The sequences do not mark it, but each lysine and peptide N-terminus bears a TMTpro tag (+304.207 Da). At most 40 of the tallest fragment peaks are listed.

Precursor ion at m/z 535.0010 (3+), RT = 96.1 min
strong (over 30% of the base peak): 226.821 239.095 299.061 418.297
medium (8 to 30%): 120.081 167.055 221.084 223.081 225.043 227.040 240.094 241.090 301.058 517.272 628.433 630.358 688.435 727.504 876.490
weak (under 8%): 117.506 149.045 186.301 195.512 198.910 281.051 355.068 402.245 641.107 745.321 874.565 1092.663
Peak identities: 402.245 = y3, 517.272 = y4, 630.358 = y5, 876.490 = y7, 418.297 = b1, 628.433 = b3, 727.504 = b4, 874.565 = b5, 120.081 = F immonium
ID: LPLVFVLDNIR
Certainty: very high, 99%
Mods: only the fixed ones; Monoisotopic mass: 1601.9830 Da; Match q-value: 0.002; From protein: Putative tRNA/rRNA methyltransferase (trmH, Q6MMA4); Residues: 106-116; Protein's organism: Bdellovibrio bacteriovorus; Measured neutral mass: 1601.981 Da; Stretches of unproven order: P2-L3, N9-R11

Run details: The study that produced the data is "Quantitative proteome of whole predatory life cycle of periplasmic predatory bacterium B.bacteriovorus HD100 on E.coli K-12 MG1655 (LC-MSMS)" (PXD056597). Sample organism: Bdellovibrio bacteriovorus HD100. Sample details: strain: HD100 and K-12 MG1655; material: cell pellet; genotype: wild type; medium: Ca/HEPES buffer. The protein sample was treated with trypsin for digestion. The mass spectrometer was Orbitrap Fusion Lumos.